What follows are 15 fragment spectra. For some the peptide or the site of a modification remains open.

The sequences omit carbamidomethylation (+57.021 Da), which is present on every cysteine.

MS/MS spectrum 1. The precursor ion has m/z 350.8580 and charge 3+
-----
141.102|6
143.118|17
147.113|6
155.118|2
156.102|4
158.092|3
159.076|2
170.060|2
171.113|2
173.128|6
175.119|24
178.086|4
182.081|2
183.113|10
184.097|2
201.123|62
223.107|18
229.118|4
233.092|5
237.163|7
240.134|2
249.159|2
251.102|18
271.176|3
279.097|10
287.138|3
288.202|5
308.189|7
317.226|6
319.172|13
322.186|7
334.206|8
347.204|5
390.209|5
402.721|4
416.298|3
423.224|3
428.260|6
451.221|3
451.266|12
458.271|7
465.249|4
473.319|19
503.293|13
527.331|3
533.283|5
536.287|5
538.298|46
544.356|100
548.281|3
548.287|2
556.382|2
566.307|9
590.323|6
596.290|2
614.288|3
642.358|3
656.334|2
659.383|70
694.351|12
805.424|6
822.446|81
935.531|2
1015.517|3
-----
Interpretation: DLYDAGVK[Methyl]R, 0.90
Intensity explained: 59%
Backbone bonds with an ion: 8 of 8
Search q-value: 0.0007
Matched peaks:
  544.36 y5
  822.45 y7
  659.38 y6
  201.12 a2
  175.12 y1
  473.32 y4
  251.10 YD-CO internal
  279.10 YD internal
  237.16 y4++
  317.23 y2
  805.42 y7-NH3
  229.12 b2
  402.72 y7-H2O++
  158.09 y1-NH3
  416.30 y3
  642.36 y6-NH3
  527.33 y5-NH3
  935.53 y8

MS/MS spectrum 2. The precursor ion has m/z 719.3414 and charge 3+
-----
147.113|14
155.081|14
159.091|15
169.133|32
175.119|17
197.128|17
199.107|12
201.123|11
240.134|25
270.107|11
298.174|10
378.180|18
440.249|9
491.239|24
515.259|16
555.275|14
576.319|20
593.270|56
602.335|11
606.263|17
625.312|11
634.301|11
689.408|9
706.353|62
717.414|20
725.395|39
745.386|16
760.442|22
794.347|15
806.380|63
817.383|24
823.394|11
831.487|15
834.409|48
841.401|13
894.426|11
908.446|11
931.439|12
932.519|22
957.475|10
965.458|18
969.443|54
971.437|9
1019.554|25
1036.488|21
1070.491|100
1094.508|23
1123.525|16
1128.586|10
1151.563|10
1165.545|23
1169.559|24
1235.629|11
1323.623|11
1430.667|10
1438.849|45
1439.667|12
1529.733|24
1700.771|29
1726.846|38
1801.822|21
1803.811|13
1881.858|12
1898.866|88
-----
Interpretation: ASVPTIQDQASAMQLSQCAK + a sodium ion in place of a proton (+21.982 Da) (site open), 0.90
Matched peaks:
  1898.87 y17
  706.35 y6
  593.27 y5
  1700.77 y15
  240.13 b3-H2O
  1036.49 y9
  1801.82 y16
  378.18 y3
  965.46 y8
  1123.53 y10
  794.35 y14++
  147.11 y1
  1881.86 y17-NH3
  201.12 y2-NH3
  298.17 VPT internal
  440.25 PTIQ internal

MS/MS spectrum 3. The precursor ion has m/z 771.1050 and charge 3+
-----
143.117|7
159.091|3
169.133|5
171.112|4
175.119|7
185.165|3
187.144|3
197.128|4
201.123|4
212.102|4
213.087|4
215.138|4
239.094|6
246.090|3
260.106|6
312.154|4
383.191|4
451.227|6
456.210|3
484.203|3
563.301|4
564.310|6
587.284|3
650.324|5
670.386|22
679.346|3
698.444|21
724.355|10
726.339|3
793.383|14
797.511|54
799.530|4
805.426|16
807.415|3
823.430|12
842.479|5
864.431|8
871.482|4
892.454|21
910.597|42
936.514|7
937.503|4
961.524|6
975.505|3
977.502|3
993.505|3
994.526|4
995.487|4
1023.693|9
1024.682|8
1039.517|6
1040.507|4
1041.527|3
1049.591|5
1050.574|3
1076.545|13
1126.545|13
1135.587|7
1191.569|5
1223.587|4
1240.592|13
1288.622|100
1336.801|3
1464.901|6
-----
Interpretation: K[Methyl]ELSLLVLLPDDGVELSTVEK, 0.40; alternatively other, 0.60
Matched peaks:
  1288.62 y12
  797.51 b7
  910.60 b8
  698.44 b6
  805.43 y7
  1076.55 y10
  961.52 y9
  1191.57 y11
  563.30 y5
  213.09 PD internal
  201.12 LS internal
  484.20 PDDGV internal
  587.28 y11-H2O++

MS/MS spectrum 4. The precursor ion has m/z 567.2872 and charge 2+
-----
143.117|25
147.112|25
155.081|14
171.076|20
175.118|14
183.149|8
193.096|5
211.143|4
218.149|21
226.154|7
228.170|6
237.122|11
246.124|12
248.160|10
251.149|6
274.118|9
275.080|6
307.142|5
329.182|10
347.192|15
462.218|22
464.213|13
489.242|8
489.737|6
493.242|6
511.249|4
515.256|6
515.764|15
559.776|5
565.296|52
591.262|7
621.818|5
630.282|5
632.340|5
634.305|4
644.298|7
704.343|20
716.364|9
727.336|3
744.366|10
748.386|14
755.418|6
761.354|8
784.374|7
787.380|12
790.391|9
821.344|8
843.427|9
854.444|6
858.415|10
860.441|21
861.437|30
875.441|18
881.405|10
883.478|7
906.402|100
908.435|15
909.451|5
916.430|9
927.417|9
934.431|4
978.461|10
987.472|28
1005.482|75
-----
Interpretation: KVSDLEN[Deamidated]EAK, 0.99
Intensity explained: 29%
Backbone bonds with an ion: 7 of 9
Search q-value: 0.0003
Matched peaks:
  906.40 y8
  147.11 y1
  462.22 y4
  218.15 y2
  704.34 y6
  347.19 y3
  787.38 b7
  329.18 y3-H2O
  916.43 b8
  591.26 y5
  228.17 b2
  211.14 b2-NH3

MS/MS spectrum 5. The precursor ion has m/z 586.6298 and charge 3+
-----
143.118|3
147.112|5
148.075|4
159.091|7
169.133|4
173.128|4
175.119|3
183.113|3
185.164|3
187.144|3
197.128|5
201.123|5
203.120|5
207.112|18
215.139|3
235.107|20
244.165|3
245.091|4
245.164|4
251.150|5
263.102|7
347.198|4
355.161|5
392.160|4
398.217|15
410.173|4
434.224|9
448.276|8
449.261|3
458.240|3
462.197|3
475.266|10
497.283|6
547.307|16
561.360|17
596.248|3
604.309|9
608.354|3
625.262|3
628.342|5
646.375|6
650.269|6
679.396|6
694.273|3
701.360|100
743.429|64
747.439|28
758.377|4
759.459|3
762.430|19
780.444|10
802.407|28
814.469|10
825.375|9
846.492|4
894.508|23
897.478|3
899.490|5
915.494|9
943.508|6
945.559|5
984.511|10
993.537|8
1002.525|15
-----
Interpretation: YAASSYLSLTPEQWK[Methyl], 0.60; alternatively YAASSYLSLTPE[Methyl]QWK, 0.15; alternatively other, 0.25
The fragments leave the site open.
Matched peaks under the best match:
  701.36 y5
  802.41 y6
  235.11 b2
  207.11 a2
  1002.53 y8
  984.51 y8-H2O
  475.27 y3
  604.31 y4
  825.38 b8-H2O
  915.49 y7
  159.09 immonium W
  355.16 PEQ internal
  625.26 b6-H2O
  458.24 y3-NH3
  143.12 y1-H2O
  897.48 y7-H2O
  462.20 b5-H2O

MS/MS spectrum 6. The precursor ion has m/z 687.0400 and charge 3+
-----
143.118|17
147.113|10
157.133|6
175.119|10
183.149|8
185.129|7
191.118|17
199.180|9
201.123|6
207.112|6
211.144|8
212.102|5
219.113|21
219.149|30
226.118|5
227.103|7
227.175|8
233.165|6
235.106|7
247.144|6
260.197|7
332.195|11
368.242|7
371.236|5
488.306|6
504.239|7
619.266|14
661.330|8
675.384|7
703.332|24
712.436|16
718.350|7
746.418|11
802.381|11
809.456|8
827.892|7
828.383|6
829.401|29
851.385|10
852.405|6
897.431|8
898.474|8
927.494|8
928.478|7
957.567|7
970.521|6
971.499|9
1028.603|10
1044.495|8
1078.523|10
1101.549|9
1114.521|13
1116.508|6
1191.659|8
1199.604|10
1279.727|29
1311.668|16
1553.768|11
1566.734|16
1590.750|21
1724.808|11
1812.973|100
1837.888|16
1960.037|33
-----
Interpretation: VFDEFK[Methyl]PLVEEPQNLIK, 0.30; alternatively VFDE[Methyl]FKPLVEEPQNLIK, 0.05; alternatively VFD[Methyl]EFKPLVEEPQNLIK, 0.05; alternatively other, 0.60
The fragments leave the site open.
Matched peaks under the best match:
  1812.97 y15
  1960.04 y16
  219.15 a2
  1279.73 y11
  712.44 y6
  147.11 y1
  898.47 y15-NH3++
  260.20 y2
  247.14 b2
  970.52 y8

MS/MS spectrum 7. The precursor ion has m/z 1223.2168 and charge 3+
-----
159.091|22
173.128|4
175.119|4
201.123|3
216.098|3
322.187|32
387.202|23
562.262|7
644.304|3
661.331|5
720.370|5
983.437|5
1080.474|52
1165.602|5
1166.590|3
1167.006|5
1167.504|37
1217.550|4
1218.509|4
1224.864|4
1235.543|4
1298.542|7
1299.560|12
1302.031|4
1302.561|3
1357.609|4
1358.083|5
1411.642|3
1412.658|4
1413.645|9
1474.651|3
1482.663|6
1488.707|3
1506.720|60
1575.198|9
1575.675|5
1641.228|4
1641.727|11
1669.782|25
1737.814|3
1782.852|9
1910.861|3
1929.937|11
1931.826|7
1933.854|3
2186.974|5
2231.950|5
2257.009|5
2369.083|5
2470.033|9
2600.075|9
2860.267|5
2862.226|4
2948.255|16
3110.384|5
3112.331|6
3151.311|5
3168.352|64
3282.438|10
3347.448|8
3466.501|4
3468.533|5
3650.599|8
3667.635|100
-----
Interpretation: SLWIGYSFLMHTGAGDQGGGQALMSPGSCLEDFR with a sodium ion in place of a proton (+21.982 Da); the site is not settled, 0.40; alternatively other, 0.60
Matched peaks:
  3667.64 precursor
  3168.35 y30
  1080.47 y9
  1167.50 y10
  322.19 y2
  387.20 b3
  159.09 immonium W
  2948.26 y28
  1641.73 y31++ 13C
  2470.03 y24
  1298.54 y11
  1482.66 y13
  983.44 y8
  2257.01 b22
  661.33 y5-H2O
  1575.68 y30-H2O++
  1167.01 y23++
  2231.95 y22
  720.37 b6
  3151.31 y30-NH3
  1357.61 y26++
  1217.55 precursor-NH3+++
  175.12 y1
  173.13 a2
  1235.54 y24++
  1641.23 y31++
  1411.64 y12
  1474.65 y28++
  201.12 b2

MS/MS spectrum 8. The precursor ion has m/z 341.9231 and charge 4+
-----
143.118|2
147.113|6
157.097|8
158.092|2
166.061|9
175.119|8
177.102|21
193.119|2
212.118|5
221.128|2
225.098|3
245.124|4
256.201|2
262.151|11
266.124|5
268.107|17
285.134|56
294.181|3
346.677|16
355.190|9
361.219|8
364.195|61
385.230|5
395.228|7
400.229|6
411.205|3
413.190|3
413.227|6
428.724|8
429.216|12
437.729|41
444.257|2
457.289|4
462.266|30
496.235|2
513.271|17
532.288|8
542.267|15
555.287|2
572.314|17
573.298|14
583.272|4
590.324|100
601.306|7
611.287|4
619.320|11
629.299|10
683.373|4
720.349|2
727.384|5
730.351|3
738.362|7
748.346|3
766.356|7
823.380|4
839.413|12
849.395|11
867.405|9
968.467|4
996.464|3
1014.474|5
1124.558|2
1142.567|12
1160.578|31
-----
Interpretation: GFGR[Methyl]GGAESHTFK, 0.70; alternatively GFGRGGAE[Methyl]SHTFK, 0.10; alternatively other, 0.20
The fragments leave the site open.
Matched peaks under the best match:
  1160.58 y11
  177.10 a2
  1142.57 y11-H2O
  619.32 y5
  532.29 y4
  395.23 y3
  601.31 y5-H2O
  147.11 y1
  294.18 y2
  730.35 y6-H2O

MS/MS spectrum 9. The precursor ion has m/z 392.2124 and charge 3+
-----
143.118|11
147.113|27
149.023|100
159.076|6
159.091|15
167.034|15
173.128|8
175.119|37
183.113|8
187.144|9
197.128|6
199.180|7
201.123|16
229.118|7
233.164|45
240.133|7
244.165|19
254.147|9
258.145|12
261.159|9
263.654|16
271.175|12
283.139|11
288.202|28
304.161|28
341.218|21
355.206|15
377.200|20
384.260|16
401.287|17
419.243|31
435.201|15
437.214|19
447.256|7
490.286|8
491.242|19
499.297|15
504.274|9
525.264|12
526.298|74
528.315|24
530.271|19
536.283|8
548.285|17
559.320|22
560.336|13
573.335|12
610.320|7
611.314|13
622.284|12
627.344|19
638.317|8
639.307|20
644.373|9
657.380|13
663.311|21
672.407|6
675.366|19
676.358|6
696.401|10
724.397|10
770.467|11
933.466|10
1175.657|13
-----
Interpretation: K[Methyl]QLQDEMLR, 0.90
Intensity explained: 20%
Backbone bonds with an ion: 7 of 8
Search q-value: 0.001
Matched peaks:
  175.12 y1
  419.24 y3
  288.20 y2
  663.31 y5
  530.27 y4-H2O
  627.34 b5
  548.29 y4
  384.26 b3
  271.18 b2
  254.15 b2-NH3
  610.32 b5-NH3

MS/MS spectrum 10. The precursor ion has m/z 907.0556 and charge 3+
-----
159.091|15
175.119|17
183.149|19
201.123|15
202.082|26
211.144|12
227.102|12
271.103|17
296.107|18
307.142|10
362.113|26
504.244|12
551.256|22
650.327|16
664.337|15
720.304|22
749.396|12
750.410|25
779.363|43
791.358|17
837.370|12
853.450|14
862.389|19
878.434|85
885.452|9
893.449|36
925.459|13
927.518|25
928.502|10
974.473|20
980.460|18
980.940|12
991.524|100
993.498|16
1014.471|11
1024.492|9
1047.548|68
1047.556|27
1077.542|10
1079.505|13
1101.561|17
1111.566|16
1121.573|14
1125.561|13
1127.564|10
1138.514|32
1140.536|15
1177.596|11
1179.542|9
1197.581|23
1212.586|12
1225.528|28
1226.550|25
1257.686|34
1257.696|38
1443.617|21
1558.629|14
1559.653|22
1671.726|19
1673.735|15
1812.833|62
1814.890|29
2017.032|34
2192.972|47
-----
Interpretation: SNCYSFSTVLDSMSFEAAHEFCK at M+2, 0.90
Intensity explained: 19%
Backbone bonds with an ion: 12 of 22
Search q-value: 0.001
Matched peaks:
  2192.97 y19
  1138.51 y9
  1225.53 y10
  202.08 b2
  362.11 b3
  720.30 y5
  1443.62 y12
  862.39 y7
  1671.73 y14
  791.36 y6
  1558.63 y13
  307.14 y2

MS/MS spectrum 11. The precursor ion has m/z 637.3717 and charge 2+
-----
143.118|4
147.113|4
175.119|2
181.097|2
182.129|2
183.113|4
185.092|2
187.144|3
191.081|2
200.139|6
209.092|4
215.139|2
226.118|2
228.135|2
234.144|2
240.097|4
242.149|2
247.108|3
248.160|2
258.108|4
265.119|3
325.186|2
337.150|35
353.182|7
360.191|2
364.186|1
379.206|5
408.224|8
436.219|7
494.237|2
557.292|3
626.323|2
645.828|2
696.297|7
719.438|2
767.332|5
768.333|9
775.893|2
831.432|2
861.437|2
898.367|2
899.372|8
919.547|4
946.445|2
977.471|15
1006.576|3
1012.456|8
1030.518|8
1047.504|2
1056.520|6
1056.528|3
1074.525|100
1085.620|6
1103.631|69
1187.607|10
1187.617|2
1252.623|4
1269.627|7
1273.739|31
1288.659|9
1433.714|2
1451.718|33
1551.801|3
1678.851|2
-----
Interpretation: GLPSSIEK[Methyl]TISK, 0.65; alternatively GLPSSIE[Methyl]KTISK, 0.15; alternatively GLPSSIEKTISK[Methyl], 0.05; alternatively other, 0.15
The fragments leave the site open.
Matched peaks under the best match:
  1103.63 y10
  1273.74 precursor
  1085.62 y10-H2O
  919.55 y8
  143.12 a2
  147.11 y1
  1006.58 y9
  234.14 y2

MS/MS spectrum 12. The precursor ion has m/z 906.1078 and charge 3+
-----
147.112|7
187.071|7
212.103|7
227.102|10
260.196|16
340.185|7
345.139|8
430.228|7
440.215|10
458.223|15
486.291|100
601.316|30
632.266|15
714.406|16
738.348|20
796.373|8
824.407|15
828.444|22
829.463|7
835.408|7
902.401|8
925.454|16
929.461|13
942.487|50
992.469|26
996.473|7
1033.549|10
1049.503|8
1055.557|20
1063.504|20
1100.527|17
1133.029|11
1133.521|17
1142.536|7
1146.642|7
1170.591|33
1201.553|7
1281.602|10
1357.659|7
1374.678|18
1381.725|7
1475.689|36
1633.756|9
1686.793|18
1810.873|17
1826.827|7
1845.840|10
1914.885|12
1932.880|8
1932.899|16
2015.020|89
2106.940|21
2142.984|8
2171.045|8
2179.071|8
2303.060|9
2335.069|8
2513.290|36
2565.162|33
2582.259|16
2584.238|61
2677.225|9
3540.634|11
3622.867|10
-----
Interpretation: QHIGHVGWDPNTGFDLNNLDPELK, 0.90
Intensity explained: 36%
Backbone bonds with an ion: 10 of 23
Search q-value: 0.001
Matched peaks:
  486.29 y4
  942.49 y8
  1170.59 y10
  601.32 y5
  828.44 y7
  1063.50 y19-H2O++
  1055.56 y9
  1374.68 y12
  714.41 y6
  925.45 y8-NH3
  260.20 y2
  632.27 PNTGFD internal
  440.22 NLDP internal
  1049.50 b19-H2O++
  147.11 y1
  835.41 y15-NH3++
  340.19 PEL internal
  1357.66 y12-NH3

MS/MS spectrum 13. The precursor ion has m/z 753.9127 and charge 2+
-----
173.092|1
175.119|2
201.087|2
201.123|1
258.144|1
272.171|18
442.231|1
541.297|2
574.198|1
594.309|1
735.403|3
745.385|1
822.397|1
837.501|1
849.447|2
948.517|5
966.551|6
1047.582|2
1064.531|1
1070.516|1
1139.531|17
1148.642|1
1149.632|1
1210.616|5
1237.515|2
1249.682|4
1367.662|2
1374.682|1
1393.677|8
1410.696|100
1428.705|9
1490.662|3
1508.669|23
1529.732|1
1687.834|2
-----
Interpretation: SAVTTVVNPK[Methyl]YEGK, 0.25; alternatively SAVTTVVNPKYEGK[Methyl], 0.05; alternatively SAVTTVVNPKYE[Methyl]GK, 0.05; alternatively other, 0.65
The fragments leave the site open.
Matched peaks under the best match:
  948.52 y8
  1249.68 y11
  735.40 y6
  849.45 y7
  1047.58 y9
  541.30 b6-H2O
  442.23 b5-H2O
  1148.64 y10
  258.14 b3

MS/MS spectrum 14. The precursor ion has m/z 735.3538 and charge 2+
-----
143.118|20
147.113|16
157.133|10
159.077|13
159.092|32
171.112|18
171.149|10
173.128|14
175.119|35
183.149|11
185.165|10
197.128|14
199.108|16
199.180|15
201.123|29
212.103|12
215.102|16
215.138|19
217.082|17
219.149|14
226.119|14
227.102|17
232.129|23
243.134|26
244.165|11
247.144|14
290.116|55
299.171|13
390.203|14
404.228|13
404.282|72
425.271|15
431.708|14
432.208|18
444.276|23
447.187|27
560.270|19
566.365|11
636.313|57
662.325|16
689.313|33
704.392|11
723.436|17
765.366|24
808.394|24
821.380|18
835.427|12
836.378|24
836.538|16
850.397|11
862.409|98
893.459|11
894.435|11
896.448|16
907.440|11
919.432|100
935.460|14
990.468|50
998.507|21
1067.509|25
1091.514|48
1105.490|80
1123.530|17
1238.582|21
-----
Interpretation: TGMLPAN[Deamidated]YIEFVN, 0.40; alternatively other, 0.60
Matched peaks:
  290.12 b3
  1091.51 b10
  1067.51 y9
  232.13 y2
  1238.58 b11
  215.10 y2-NH3
  159.08 b2

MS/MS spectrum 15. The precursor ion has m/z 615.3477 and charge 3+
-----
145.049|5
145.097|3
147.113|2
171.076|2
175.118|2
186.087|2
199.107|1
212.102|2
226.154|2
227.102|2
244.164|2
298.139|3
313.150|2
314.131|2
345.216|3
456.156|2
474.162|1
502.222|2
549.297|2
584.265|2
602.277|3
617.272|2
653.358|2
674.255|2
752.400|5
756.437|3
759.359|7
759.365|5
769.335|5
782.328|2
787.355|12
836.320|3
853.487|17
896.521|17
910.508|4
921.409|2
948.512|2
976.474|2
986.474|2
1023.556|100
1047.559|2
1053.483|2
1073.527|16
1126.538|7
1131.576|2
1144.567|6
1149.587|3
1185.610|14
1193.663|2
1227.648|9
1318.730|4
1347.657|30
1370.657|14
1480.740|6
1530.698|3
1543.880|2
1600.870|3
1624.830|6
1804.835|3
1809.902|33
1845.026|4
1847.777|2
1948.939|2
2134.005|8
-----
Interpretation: ASAAPKPEPVPVQK[Methyl]GEPK, 0.30; alternatively ASAAPKPEPVPVQKGE[Methyl]PK, 0.05; alternatively other, 0.65
The fragments leave the site open.
Matched peaks under the best match:
  896.52 y8
  752.40 b8
  1318.73 y12
  1600.87 b16
  1543.88 y14
  244.16 y2
  948.51 b10
  147.11 y1
  226.15 y2-H2O
  212.10 b3-H2O

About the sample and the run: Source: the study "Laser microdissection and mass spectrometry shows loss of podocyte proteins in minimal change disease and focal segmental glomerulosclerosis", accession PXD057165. Organism: Homo sapiens. Observational proteomic study comparing podocyte proteins in laser-microdissected glomeruli from kidney biopsies of adults with minimal change disease and primary focal segmental glomerulosclerosis against membranous nephropathy (proteinuric control) and time-zero kidney transplant biopsies (nonproteinuric control). Each case was processed and analysed separately by label-free LC-MS/MS. Sample details: material: kidney glomeruli (laser-microdissected, FFPE biopsy); clinical group: membranous nephropathy. Proteins were proteolysed with trypsin. Source instrument: Q Exactive.